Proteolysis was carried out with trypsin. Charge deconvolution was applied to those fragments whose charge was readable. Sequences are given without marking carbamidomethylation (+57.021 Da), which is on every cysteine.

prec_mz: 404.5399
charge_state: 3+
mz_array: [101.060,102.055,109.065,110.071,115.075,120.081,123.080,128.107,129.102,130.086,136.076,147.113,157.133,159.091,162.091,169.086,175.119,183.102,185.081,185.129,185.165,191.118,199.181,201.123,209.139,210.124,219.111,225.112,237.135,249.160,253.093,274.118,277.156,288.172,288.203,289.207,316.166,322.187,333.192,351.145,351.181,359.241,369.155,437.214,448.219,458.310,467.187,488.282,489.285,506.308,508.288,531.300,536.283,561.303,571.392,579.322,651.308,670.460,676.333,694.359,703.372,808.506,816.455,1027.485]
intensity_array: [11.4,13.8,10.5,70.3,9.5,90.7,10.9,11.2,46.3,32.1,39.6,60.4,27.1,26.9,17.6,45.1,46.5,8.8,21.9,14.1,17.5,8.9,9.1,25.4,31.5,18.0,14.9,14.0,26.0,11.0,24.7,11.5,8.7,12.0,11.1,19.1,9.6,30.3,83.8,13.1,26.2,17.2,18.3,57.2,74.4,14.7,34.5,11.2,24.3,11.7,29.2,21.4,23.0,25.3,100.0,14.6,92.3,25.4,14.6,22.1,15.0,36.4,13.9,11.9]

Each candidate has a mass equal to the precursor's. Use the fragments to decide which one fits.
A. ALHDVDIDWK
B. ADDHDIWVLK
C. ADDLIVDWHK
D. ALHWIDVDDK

A. Matched b and y ions: 12 for A, 1 for B, 1 for C and 4 for D.

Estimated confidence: 0.99
Annotated peaks: 110.071 [Imm-H], 129.102 [y1-H2O+], 130.086 [y1-NH3+], 147.113 [y1+], 157.133 [a2+], 159.091 [Imm-W], 185.129 [b2+], 219.111 [b4++], 316.166 [y2-NH3+], 322.187 [b3+], 333.192 [y2+], 437.214 [b4+], 448.219 [y3+], 467.187 [internal HDVD], 508.288 [a5+], 536.283 [b5+], 561.303 [y4+], 651.308 [b6+], 676.333 [y5+], 1027.485 [y8+]